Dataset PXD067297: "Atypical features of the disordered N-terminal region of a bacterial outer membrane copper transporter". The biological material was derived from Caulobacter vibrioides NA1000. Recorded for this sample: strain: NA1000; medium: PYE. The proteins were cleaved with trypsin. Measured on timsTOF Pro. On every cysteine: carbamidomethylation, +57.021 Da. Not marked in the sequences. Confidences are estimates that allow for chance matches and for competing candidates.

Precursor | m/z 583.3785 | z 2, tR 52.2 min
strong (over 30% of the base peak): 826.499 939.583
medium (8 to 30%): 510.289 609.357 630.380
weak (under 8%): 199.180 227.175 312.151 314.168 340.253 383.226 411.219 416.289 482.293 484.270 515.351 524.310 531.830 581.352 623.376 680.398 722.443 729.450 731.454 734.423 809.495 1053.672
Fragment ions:
199.180  a2
227.175  b2
314.168  internal-VDV
411.219  internal-PVDV
416.289  y4
510.289  internal-PVDVV
515.351  y5
609.357  internal-PVDVVV
630.380  y6
729.450  y7
826.499  y8
939.583  y9
Match: LLLPVDVVVAK
Confidence in the match: almost certain
Formula: C56H100N12O14 | Backbone bonds with an ion: 6 of 10 | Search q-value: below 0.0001 | Protein's organism: Caulobacter vibrioides | Precursor neutral mass: 1164.742 Da | Peptide ends: one end was not made by the enzyme | Order not fixed by the main ion series: V8-K11